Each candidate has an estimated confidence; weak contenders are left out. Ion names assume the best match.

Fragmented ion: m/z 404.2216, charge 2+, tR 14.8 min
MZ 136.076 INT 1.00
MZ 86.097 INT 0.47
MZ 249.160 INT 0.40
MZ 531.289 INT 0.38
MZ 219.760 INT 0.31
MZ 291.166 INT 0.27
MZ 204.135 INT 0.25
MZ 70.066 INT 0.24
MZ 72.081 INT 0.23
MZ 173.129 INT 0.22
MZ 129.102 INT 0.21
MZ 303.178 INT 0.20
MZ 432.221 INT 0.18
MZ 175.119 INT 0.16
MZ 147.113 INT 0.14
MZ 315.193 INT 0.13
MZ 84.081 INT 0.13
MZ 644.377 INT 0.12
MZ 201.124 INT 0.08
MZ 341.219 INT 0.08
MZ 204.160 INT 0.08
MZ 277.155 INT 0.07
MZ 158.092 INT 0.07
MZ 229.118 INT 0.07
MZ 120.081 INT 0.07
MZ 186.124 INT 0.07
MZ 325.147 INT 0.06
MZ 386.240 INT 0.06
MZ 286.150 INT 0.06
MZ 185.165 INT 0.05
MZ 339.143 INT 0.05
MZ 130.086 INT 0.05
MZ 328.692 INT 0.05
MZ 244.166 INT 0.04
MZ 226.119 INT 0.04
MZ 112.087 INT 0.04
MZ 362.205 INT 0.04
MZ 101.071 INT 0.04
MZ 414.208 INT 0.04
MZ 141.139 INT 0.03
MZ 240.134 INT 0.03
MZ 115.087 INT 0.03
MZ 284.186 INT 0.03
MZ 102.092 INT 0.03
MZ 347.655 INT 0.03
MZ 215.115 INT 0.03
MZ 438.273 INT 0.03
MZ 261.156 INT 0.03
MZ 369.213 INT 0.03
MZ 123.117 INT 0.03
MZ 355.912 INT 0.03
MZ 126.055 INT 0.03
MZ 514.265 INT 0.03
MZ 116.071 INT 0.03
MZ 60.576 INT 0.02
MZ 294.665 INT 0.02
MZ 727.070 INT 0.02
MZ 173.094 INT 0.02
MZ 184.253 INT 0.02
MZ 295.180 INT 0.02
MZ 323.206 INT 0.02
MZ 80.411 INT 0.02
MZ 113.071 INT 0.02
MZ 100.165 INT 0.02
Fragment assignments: 175.119 = y1 +R | 303.178 = y3 +AG | 432.221 = y4 +E | 531.289 = y5 +V | 644.377 = y6 +L | 277.155 = b2 +YL | 158.092 = y1-NH3 | 215.115 = y2-NH3 | 286.150 = y3-NH3 | 414.208 = y4-H2O | 514.265 = y5-NH3 | 249.160 = a2 | 201.124 = internal VE-CO | 229.118 = internal VE | 72.081 = imm(V) | 86.097 = imm(L/I) | 112.087 = imm(R-NH3) | 136.076 = imm(Y)
Leading candidate: YLVEAGR
Confidence: firm
PTMs: none | Molecular formula: C36H58N10O11 | Theoretical neutral mass: 806.4287 Da | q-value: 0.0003 | Protein match: Low-affinity glucose transporter HXT1 (HXT1, P32465) | Residues: 262-268 | Neutral mass: 806.429 Da

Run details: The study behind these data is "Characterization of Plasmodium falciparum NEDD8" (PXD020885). Material from Saccharomyces cerevisiae was analysed. Conditions of this sample: strain: BY4741; material: anti-HA immunoprecipitate of cell lysate; genotype: wild type; treatment: anti-HA immunoprecipitation; medium: YPD; extract: in-gel tryptic digest. Proteins were subjected to digestion with trypsin. Note that the data were acquired on Q Exactive HF with HCD fragmentation.